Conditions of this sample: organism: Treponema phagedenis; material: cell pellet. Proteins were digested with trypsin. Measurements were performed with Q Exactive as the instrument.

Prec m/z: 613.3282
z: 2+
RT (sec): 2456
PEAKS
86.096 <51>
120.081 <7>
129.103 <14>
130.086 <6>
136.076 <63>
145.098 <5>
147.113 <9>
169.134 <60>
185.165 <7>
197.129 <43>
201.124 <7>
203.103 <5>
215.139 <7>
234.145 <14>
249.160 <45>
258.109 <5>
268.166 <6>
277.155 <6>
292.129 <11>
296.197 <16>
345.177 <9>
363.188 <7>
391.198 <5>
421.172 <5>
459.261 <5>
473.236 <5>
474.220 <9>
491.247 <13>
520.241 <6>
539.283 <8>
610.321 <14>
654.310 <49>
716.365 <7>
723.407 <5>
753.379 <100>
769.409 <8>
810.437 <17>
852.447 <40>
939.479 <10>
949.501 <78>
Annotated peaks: 147.113 = y1, 234.145 = y2, 363.188 = y3, 491.247 = y4, 654.310 = y5, 753.379 = y6, 852.447 = y7, 949.501 = y8, 277.155 = b2, 129.103 = y1-H2O, 130.086 = y1-NH3, 345.177 = y3-H2O, 473.236 = y4-H2O, 474.220 = y4-NH3, 249.160 = a2, 169.134 = PV-CO internal, 197.129 = PV internal, 258.109 = QE internal, 292.129 = YQ internal, 296.197 = PVV internal, 391.198 = VYQ internal, 421.172 = YQE internal, 459.261 = YPVV internal, 520.241 = VYQE internal, 716.365 = PVVYQE internal, 86.096 = L/I immonium, 136.076 = Y immonium
Hits:
1. LYPVVYQESK: high, 99%
PTMs: none | Molecular formula: C58H88N12O17 | Precursor error: +2.3 ppm | Intensity explained: 87% | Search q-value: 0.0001 | Source protein: ABC transporter ATP-binding protein (FUT82_14275, A0A0B7GXR8) | Precursor neutral mass: 1224.642 Da | Residues whose order the peaks leave open: L1-Y2
Probably co-isolated: ATLESIAYQTK (2+, m/z 612.83): 539.283 = y4, 610.321 = y5, 723.407 = y6, 810.437 = y7, 939.479 = y8